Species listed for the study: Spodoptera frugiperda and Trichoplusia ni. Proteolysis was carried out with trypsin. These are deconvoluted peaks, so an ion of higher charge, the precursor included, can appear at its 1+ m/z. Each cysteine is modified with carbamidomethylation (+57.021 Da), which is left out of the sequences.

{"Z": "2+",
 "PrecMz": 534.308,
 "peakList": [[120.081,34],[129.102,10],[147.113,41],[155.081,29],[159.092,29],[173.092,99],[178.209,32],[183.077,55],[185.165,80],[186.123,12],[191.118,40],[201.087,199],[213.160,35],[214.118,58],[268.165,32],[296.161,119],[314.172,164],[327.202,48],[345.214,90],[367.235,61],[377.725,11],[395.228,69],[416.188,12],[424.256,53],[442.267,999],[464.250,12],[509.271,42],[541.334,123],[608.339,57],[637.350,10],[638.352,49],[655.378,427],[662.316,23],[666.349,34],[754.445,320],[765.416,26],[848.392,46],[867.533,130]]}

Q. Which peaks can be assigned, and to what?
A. y1 (147.113), y3 (345.214), y4 (442.267), y5 (541.334), y6 (655.378), y7 (754.445), y7 2+ (377.725), y8 (867.533), b2 (201.087), b3 (314.172), y1-H2O (129.102), y3-H2O (327.202), y4-H2O (424.256), y6-NH3 (638.352), b2-H2O (183.077), b3-H2O (296.161), b4-H2O (395.228), b5-H2O (509.271), b6-H2O (608.339), a2 (173.092), internal LV-CO (185.165), internal VN-CO (186.123), internal LV (213.160), internal VN (214.118)

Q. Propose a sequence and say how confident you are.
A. EALVNVPPTK (prob. 0.99)

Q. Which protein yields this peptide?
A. Mitochondrial-processing peptidase subunit beta (LOC118271558, A0A2H1VE55, Spodoptera frugiperda), residues 29 to 38; the same sequence is also encoded elsewhere (other genes: 1).

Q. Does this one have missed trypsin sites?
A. None were missed.

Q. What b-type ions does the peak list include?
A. b2 and b3.

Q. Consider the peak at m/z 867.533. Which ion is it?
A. Identity of m/z 867.533: y8 - the last 8 residues (LVNVPPTK), charge 1+.